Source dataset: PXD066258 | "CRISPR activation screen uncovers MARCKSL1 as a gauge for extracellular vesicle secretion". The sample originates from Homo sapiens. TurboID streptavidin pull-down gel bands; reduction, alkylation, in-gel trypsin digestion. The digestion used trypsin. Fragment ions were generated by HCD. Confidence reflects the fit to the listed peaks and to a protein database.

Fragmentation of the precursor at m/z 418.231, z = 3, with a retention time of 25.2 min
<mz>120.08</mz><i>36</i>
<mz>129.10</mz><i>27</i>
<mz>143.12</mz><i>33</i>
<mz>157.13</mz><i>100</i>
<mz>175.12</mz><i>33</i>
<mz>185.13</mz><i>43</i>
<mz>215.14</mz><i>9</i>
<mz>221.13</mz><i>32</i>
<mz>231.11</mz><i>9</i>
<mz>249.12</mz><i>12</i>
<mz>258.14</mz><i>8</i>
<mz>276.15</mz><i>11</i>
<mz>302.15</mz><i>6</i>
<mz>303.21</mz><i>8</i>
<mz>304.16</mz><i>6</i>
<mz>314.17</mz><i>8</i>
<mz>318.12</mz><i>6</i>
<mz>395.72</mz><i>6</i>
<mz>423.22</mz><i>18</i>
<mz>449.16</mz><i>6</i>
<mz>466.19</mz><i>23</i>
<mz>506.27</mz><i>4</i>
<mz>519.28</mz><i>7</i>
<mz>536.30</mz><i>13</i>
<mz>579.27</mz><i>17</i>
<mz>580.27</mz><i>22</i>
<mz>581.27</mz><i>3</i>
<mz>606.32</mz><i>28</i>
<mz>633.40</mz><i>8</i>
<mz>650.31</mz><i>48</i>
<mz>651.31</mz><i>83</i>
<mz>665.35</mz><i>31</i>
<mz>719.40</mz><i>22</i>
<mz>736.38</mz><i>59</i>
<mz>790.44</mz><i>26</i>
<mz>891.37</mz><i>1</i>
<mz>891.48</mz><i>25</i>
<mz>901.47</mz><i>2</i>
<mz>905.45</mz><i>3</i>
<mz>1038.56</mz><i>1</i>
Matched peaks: 120.08 = imm(F), 175.12 = y1, 215.14 = b2, 303.21 = y2, 395.72 = y7++, 519.28 = y4, 606.32 = y5, 719.40 = y6, 790.44 = y7, 891.48 = y8, 1038.56 = y9
Match: ITFTALSSEKR (confidence 99%)
Modified residues: none
Molecular formula: C55H93N15O18
Calculated monoisotopic mass: 1251.6823 Da
Share of listed intensity explained: 24%
Bond coverage: 8 of 10
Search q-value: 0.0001
Protein match: Forkhead box protein K2 (FOXK2, Q01167)